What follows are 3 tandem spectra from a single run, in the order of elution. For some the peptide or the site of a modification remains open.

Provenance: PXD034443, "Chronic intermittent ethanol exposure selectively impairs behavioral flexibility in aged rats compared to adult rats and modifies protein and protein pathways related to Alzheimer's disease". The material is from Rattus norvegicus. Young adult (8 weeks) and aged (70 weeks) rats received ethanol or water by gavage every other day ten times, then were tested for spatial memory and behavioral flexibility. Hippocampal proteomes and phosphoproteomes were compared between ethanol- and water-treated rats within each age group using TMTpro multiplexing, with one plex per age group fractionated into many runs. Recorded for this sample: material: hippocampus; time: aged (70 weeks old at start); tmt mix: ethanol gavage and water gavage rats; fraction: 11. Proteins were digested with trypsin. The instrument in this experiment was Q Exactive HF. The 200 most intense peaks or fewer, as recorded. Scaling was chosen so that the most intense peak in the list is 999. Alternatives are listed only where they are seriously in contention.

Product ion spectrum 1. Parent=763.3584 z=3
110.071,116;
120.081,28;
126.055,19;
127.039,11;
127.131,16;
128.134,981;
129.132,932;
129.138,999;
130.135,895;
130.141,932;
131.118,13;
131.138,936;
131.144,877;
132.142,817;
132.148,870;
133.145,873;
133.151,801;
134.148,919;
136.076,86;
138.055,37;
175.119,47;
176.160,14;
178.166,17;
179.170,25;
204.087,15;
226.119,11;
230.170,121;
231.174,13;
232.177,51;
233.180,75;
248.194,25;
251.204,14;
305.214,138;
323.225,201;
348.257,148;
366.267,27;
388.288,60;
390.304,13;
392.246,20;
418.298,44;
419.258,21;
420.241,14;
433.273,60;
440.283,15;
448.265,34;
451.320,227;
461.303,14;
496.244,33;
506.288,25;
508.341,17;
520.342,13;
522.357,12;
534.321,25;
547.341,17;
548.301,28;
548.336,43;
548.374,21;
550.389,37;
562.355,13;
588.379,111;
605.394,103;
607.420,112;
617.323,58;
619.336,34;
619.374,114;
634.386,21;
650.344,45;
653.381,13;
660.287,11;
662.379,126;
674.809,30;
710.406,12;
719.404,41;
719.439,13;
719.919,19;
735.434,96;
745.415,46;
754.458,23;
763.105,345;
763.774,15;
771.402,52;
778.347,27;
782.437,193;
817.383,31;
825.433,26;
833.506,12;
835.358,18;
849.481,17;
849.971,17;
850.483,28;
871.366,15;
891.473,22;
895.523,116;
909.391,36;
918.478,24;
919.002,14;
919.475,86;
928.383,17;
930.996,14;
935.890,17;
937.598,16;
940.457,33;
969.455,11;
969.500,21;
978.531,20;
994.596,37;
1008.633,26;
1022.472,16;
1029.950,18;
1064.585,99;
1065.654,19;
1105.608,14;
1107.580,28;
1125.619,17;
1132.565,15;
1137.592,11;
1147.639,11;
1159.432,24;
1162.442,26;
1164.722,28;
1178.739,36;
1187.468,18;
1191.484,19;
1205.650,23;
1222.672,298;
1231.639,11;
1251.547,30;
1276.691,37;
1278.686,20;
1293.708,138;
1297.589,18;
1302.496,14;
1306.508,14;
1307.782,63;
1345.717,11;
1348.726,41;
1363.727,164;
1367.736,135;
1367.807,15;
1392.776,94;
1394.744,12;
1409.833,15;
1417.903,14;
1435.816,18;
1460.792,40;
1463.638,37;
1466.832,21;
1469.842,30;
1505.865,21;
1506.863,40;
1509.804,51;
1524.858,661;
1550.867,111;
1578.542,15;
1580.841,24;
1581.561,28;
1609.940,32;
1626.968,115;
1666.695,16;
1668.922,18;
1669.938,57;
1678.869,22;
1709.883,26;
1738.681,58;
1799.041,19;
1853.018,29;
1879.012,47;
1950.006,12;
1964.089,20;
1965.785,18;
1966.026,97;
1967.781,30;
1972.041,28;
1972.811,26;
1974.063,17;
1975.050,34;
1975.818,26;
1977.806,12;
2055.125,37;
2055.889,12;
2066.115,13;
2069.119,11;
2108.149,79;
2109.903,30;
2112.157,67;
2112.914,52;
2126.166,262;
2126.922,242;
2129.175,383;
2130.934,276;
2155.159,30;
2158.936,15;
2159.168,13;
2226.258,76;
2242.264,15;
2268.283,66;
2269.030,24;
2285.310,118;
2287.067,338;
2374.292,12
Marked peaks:
mz,ion
451.320,y1+
550.389,y2+
969.500,y6+
674.809,y9++
871.366,y12++
935.890,y13++
418.298,b1+
547.341,b2+
710.406,b3+
825.433,b4+
940.457,b5+
1738.681,b12+
390.304,a1+
136.076,Y immonium
305.214,cleaved tag
127.131,reporter
128.134,reporter
129.132,reporter
129.138,reporter
130.135,reporter
130.141,reporter
131.138,reporter
131.144,reporter
132.142,reporter
132.148,reporter
133.145,reporter
133.151,reporter
134.148,reporter
Assignment: (+304.21)-IEYDDQNDGSC(+57.02)DVK(+304.21) with a sodium ion in place of a proton (+21.982 Da) (unlocalised)
Posterior probability: 0.40
Other possibilities: anything else 0.60

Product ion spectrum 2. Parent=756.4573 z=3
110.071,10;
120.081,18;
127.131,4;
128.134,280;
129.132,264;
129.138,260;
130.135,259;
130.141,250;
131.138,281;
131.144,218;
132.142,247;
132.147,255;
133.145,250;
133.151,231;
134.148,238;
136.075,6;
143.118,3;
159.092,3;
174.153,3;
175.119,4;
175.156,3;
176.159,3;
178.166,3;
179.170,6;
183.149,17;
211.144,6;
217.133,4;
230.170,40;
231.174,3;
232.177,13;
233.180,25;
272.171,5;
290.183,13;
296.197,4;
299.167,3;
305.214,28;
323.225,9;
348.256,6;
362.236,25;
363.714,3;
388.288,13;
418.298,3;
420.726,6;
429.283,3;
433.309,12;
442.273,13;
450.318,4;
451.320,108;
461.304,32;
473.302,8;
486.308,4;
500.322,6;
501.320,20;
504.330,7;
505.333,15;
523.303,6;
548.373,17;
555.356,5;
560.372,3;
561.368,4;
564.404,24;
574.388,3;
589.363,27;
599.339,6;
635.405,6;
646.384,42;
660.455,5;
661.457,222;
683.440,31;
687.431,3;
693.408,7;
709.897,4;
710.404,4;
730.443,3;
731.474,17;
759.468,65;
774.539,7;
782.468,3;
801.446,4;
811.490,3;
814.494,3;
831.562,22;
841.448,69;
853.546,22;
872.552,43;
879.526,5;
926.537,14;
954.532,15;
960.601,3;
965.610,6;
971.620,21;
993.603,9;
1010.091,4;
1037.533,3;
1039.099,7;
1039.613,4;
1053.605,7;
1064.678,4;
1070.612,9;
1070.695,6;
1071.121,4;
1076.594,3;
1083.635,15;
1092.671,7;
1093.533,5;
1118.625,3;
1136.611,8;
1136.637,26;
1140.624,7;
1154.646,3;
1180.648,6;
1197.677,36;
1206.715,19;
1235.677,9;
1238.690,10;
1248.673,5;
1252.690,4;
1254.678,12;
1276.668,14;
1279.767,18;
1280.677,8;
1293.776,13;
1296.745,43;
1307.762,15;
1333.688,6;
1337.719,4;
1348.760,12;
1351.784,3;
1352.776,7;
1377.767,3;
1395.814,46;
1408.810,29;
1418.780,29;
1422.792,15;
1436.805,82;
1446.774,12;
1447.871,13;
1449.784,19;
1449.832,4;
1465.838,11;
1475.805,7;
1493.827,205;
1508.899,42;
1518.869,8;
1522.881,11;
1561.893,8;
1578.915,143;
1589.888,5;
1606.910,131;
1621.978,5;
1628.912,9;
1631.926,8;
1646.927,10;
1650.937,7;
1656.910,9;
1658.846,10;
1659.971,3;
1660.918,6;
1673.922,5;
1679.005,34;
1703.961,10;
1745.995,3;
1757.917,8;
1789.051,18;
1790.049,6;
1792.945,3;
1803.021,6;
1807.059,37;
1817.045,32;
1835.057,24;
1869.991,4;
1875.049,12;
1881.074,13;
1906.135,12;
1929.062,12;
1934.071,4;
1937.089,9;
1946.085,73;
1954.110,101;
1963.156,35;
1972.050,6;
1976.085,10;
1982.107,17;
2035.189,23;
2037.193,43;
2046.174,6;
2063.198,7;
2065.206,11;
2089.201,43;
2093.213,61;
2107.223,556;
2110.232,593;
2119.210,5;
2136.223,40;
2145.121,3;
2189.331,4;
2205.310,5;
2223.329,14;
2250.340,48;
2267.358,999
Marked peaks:
mz,ion
451.320,y1+
564.404,y2+
661.457,y3+
774.539,y4+
831.562,y5+
1083.635,y7+
1197.677,y8+
599.339,y8++
1296.745,y9+
1395.814,y10+
1508.899,y11+
1621.978,y12+
811.490,y12++
1679.005,y13+
1807.059,y14+
1906.135,y15+
362.236,b1+
461.304,b2+
589.363,b3+
646.384,b4+
759.468,b5+
872.552,b6+
971.620,b7+
1070.695,b8+
1436.805,b11+
1493.827,b12+
1606.910,b13+
1703.961,b14+
1817.045,b15+
1180.648,y8-NH3+
1789.051,y14-H2O+
1475.805,b12-H2O+
1589.888,b13-NH3+
433.309,a2+
561.368,a3+
731.474,a5+
1408.810,a11+
1465.838,a12+
1578.915,a13+
2267.358,parent+
305.214,cleaved tag
127.131,reporter
128.134,reporter
129.132,reporter
129.138,reporter
130.135,reporter
130.141,reporter
131.138,reporter
131.144,reporter
132.142,reporter
132.147,reporter
133.145,reporter
133.151,reporter
134.148,reporter
1790.049,y14-H2O+ isotope
Assignment: (+304.21)-GVQGIIVVNTEGIPIK(+304.21) with a sodium ion in place of a proton (+21.982 Da) (unlocalised)
Posterior probability: 0.90

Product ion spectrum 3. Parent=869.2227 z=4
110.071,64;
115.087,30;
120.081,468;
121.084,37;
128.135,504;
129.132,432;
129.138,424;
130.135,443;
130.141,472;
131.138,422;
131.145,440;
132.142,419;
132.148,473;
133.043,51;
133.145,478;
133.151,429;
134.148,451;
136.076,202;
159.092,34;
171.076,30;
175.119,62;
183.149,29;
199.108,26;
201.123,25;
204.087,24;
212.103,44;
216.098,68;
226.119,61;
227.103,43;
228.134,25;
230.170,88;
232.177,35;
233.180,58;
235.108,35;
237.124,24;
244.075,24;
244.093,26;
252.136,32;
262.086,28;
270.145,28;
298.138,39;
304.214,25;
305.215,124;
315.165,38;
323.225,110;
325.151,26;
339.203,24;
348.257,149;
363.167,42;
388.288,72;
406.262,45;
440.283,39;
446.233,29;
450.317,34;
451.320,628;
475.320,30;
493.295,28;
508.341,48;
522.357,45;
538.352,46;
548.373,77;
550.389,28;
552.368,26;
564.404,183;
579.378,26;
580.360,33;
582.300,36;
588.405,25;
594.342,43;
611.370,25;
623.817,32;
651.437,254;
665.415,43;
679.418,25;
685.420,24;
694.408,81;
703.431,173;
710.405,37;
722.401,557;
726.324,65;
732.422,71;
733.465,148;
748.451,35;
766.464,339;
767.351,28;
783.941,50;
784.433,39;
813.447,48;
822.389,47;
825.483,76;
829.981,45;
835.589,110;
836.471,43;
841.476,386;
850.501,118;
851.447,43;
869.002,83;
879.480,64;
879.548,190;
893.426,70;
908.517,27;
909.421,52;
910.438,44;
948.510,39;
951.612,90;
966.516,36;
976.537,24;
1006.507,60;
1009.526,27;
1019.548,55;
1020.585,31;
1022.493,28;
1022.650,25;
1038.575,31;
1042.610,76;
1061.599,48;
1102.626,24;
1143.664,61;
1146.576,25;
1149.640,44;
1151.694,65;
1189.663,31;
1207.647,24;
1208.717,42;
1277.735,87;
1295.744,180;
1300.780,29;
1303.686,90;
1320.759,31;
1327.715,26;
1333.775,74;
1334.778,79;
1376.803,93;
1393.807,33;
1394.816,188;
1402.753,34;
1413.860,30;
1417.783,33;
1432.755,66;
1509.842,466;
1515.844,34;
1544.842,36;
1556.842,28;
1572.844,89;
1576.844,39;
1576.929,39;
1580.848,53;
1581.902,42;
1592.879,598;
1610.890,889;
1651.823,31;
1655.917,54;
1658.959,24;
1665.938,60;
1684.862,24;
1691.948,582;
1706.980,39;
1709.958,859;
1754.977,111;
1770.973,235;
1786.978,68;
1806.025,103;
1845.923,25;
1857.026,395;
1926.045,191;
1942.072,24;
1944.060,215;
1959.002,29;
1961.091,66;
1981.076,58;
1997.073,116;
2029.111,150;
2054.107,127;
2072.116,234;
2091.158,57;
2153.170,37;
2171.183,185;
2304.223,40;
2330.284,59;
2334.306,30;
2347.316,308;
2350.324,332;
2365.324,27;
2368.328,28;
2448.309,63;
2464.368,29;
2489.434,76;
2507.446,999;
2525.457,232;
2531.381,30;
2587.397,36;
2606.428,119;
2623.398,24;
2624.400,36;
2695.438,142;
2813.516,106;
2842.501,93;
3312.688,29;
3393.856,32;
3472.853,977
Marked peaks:
mz,ion
451.320,y1+
564.404,y2+
651.437,y3+
766.464,y4+
879.548,y5+
1042.610,y6+
1143.664,y7+
1303.686,y8+
1402.753,y9+
951.612,b3+
1022.650,b4+
1151.694,b5+
1208.717,b6+
1295.744,b7+
1394.816,b8+
1509.842,b9+
1610.890,b10+
1709.958,b11+
1857.026,b12+
1944.060,b13+
2072.116,b14+
2171.183,b15+
748.451,y4-H2O+
1277.735,b7-H2O+
1376.803,b8-H2O+
1592.879,b10-H2O+
1691.948,b11-H2O+
1926.045,b13-H2O+
2054.107,b14-H2O+
2153.170,b15-H2O+
201.123,int(TV)
216.098,int(SQ)
228.134,int(QV)
235.108,int(FS)
244.075,int(C(+57.02)T-H2O)
262.086,int(C(+57.02)T)
315.165,int(SQV)
363.167,int(FSQ)
120.081,F immonium
133.043,C(cam) immonium
136.076,Y immonium
305.215,cleaved tag
128.135,reporter
129.132,reporter
129.138,reporter
130.135,reporter
130.141,reporter
131.138,reporter
131.145,reporter
132.142,reporter
132.148,reporter
133.145,reporter
133.151,reporter
134.148,reporter
121.084,F immonium isotope
Assignment: (+304.21)-K(+304.21)VN(+0.98)AEGSVDTVFSQVC(+57.02)TYLDSLK(+304.21)
Posterior probability: 0.98
Elemental formula: C135[13C]21H252N30[15N]6O49S
Error: +1.0 ppm
Explained intensity: 56%